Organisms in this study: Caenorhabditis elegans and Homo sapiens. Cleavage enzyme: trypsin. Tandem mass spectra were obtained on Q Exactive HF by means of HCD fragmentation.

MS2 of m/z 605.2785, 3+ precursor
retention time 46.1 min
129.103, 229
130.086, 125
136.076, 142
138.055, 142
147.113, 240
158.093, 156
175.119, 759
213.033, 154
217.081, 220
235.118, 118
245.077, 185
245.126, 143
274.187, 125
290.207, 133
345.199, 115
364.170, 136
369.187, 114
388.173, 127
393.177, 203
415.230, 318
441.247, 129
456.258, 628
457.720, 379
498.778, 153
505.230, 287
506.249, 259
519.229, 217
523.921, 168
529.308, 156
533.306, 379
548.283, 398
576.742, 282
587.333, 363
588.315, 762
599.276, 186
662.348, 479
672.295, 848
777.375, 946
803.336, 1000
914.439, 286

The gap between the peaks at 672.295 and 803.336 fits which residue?
A gap of 131.041 fits methionine (M), residue mass 131.040.

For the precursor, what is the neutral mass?
1812.814 Da, where the mass equals 3 times (m/z − 1.00728).

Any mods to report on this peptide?
No.

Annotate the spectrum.
* 158.093 = y1-NH3+
* 175.119 = y1+
* 217.081 = a2+
* 235.118 = int PH
* 245.077 = b2+
* 245.126 = y2-NH3+
* 457.720 = y8++
* 506.249 = y9++
* 519.229 = b9++
* 523.921 = y14+++
* 533.306 = y5+
* 576.742 = b10++
* 599.276 = precursor-H2O+++
* 662.348 = y6+
* 672.295 = b6+
* 777.375 = y7+
* 803.336 = b7+
* 914.439 = y8+

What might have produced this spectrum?
DEVRGDMPHDEGTLSR
Confidence in the match: 0.99